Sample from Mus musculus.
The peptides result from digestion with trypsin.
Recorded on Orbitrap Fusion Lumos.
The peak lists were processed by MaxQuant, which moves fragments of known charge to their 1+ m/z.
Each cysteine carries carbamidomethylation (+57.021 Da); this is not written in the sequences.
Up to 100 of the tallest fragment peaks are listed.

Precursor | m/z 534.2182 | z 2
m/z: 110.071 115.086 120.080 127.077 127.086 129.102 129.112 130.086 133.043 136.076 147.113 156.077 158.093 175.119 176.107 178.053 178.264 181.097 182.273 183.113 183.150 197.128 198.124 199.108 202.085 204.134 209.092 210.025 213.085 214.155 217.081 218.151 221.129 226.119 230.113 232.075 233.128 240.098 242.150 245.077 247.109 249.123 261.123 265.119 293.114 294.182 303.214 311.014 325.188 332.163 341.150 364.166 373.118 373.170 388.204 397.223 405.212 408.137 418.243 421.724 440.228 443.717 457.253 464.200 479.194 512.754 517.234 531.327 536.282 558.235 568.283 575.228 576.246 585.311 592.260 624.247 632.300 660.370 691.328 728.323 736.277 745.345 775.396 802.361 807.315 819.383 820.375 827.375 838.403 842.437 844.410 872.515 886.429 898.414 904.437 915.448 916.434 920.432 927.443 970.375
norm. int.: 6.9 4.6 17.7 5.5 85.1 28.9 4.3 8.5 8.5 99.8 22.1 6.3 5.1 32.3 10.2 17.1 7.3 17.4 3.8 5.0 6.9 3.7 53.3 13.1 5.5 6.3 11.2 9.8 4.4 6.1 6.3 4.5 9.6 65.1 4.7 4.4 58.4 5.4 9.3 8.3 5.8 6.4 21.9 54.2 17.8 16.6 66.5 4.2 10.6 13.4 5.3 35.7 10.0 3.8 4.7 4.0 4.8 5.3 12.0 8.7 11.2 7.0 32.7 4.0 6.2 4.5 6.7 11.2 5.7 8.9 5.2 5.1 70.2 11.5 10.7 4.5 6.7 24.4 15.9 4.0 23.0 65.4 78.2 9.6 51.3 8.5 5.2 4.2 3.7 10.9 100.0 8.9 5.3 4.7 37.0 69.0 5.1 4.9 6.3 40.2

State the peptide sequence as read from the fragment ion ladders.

The precursor has m/z 534.2182 and charge 2+, which gives a neutral mass of 1066.422 Da.

y ladder from the C-terminus, baseline water + proton = 19.018:
y1 147.113: +128.095 = K
y2 204.134: +57.021 = G
y3 364.166: +160.032 = C(+57.02)
y4 479.194: +115.028 = D
y5 576.246: +97.052 = P
y6 736.277: +160.031 = C(+57.02)
y7 807.315: +71.038 = A
y8 970.375: +163.060 = Y
Delta mass, final y ion to intact peptide (MH+): 97.05 = P

b ladder, starting at 1.007 for a proton, read from the N-terminus:
b2 261.123: +260.116 = maybe L/I + M(+15.99), or P + Y; order not shown
b3 332.163: +71.040 = A

With a calculated mass of 1066.421 Da, PYACPDCGK is the matched peptide.

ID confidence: near certain
Interpreted peaks: 136.076 -> immonium Y; 576.246 -> y5; 233.128 -> a2; 807.315 -> y7; 970.375 -> y8; 364.166 -> y3; 129.102 -> y1-H2O; 736.277 -> y6; 147.113 -> y1; 261.123 -> b2; 332.163 -> b3; 373.118 -> int(CPD); 558.235 -> y5-H2O; 133.043 -> immonium C(cam); 130.086 -> y1-NH3; 204.134 -> y2; 479.194 -> y4; 240.098 -> y4^2+